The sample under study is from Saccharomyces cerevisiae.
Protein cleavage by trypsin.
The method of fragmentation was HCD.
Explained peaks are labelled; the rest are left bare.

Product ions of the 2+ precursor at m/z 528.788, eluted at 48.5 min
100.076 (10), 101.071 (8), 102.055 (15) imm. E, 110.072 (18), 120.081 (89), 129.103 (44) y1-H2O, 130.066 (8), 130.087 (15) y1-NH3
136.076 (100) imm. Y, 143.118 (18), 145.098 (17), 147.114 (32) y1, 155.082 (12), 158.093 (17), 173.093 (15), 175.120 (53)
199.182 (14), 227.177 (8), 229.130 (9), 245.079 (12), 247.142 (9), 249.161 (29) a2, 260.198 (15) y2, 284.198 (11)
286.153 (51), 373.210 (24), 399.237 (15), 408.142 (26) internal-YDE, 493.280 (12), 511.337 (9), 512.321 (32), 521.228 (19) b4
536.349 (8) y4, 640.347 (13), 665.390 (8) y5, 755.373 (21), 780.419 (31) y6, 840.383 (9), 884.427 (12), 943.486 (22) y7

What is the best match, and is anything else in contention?
1. LYDEYLLK | confident

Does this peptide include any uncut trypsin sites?
Missed sites: 0.